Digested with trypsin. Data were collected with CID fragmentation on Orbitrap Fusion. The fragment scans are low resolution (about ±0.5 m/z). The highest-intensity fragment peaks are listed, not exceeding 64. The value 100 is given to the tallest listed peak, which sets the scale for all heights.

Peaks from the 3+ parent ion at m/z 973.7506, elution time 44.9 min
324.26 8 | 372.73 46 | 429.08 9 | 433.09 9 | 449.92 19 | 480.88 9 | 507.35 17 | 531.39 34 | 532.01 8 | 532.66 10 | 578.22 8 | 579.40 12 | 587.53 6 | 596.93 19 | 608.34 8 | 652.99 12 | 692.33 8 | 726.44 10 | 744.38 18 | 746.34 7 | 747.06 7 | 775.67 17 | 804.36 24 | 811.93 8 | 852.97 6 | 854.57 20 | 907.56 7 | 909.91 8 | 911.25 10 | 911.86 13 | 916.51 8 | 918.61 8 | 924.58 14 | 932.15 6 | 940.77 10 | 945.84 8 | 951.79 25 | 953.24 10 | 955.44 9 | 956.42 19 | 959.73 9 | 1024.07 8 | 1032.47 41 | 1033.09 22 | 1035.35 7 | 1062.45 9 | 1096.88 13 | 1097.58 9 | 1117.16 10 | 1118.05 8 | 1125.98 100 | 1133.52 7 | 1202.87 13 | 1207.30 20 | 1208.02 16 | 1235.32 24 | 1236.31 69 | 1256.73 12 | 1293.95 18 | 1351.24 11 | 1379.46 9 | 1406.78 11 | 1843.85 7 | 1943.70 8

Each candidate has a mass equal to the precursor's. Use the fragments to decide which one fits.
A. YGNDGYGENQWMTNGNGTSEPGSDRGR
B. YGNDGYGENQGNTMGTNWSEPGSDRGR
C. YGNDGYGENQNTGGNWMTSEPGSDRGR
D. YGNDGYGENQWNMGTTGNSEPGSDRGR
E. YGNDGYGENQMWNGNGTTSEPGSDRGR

C fits best.

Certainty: 0.99
Annotation: {"y6++": 324.26, "y7++": 372.73, "b4-NH3": 433.09, "b4": 449.92, "y9++": 480.88, "b5": 507.35, "y10++": 531.39, "y11++": 596.93, "y17+++": 608.34, "y7-H2O": 726.44, "y7": 744.38, "y13++": 747.06, "y14++": 775.67, "y16++": 854.57, "y17++": 911.86, "b9-NH3": 953.24, "y19++": 1032.47, "y20++": 1096.88, "y21++": 1125.98, "y22++": 1207.30}